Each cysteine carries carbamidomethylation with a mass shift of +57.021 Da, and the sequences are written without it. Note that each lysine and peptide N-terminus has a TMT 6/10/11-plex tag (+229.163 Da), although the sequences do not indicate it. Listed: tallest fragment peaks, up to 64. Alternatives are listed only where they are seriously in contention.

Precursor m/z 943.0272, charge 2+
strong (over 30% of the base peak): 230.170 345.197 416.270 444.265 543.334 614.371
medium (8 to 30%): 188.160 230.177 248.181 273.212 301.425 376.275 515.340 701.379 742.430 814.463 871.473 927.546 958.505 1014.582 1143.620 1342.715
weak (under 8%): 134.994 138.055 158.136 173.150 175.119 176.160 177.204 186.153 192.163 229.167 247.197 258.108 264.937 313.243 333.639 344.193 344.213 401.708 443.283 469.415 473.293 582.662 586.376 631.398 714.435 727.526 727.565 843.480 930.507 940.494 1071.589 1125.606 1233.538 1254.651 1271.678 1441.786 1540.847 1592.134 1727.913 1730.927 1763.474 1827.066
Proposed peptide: DVVAQESLLD[-18.0106]GGNK (0.85); alternatively none of these (0.15)
Modified residues: dehydration on D10 | Formula: C76[13C]8H139N19[15N]2O27 | Calculated monoisotopic mass: 1884.0358 Da | Share of listed intensity explained: 80% | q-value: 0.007 | Taxon: Mus musculus | Residues the ladder does not order: D10-N13
Labelled peaks: 230.17 (tag ion); 345.20 (b1); 444.27 (b2); 543.33 (b3); 416.27 (a2); 614.37 (b4); 376.28 (y1); 1014.58 (y8); 742.43 (b5); 701.38 (y5); 814.46 (y6); 871.47 (b6); 515.34 (a3); 1342.72 (y11); 958.51 (b7); 927.55 (y7); 1143.62 (y9); 940.49 (b7-H2O); 1254.65 (y10-NH3); 586.38 (a4); 1271.68 (y10); 1441.79 (y12); 1125.61 (y9-H2O); 714.44 (a5); 1071.59 (b8); 843.48 (a6); 1540.85 (y13); 258.11 (int. QE); 930.51 (a7); 473.29 (y2-NH3)

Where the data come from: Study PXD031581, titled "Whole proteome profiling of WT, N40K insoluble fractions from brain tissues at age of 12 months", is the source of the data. The analysed material came from Mus musculus. The sample was digested using trypsin. Run on Q Exactive HF, fragmented with HCD.